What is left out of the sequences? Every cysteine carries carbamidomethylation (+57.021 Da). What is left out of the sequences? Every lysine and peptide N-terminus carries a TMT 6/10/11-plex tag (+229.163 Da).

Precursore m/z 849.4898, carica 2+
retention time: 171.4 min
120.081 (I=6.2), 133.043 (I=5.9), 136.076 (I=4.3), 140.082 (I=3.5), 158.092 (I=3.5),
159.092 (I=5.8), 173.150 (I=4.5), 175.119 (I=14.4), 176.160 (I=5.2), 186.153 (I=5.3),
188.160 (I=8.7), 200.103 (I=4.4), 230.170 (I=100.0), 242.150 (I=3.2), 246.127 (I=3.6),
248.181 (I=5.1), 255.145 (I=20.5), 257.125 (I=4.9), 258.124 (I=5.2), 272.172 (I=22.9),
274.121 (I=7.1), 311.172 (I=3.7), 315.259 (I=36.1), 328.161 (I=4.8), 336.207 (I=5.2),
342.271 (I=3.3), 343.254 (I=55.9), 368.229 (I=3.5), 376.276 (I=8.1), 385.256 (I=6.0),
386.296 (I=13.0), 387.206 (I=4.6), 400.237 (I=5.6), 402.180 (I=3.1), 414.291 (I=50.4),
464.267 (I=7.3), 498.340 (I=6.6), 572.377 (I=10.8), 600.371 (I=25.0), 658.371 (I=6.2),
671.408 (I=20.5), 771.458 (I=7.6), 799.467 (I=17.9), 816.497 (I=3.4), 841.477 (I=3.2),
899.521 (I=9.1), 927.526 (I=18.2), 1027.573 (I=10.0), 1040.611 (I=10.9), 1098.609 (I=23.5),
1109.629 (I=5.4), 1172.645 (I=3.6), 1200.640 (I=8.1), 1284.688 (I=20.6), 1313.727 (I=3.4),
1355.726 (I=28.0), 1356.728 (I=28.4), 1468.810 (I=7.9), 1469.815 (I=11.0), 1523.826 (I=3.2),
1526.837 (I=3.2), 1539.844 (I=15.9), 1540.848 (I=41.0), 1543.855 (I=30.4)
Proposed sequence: LAWAQQLCLLPR, very high
PTMs: only the fixed ones | Molecular formula: C75[13C]4H129N20[15N]O18S | Error: +0.0 ppm | Matched intensity: 76% | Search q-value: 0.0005 | Protein: Ral GTPase-activating protein subunit beta (RALGAPB, Q86X10) | Location: 985-996 | Protein's organism: Homo sapiens | Order not shown by the fragments: none
Peak identities: 133.04 is C(cam) immonium; 158.09 is y1-17; 159.09 is W immonium; 175.12 is y1; 200.10 is internal-AQ; 230.17 is whole tag; 242.15 is internal-QL; 246.13 is internal-LC-28; 255.15 is y2-17; 257.13 is internal-QQ; 258.12 is internal-AW; 272.17 is y2; 274.12 is internal-LC; 315.26 is a1; 328.16 is internal-AQQ; 343.25 is b1; 368.23 is y3-17; 385.26 is y3; 386.30 is a2; 387.21 is internal-LCL; 402.18 is internal-QLC; 414.29 is b2; 498.34 is y4; 572.38 is a3; 600.37 is b3; 658.37 is y5; 671.41 is b4; 771.46 is y6; 799.47 is b5; 899.52 is y7; 927.53 is b6; 1027.57 is y8; 1040.61 is b7; 1098.61 is y9; 1172.65 is a8; 1200.64 is b8; 1284.69 is y10; 1313.73 is b9; 1355.73 is y11; 1356.73 is y11 isotope

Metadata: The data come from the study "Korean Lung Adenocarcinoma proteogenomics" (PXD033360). In terms of species, the sample is from Homo sapiens. The sample: material: lung tissue; clinical group: never-smoker lung adenocarcinoma without EGFR or ALK alteration; extract: tryptic peptides, high-pH reversed-phase fraction, global proteome; fraction: 7. Peptides were generated by digestion with trypsin. Which instrument and fragmentation? Q Exactive and HCD.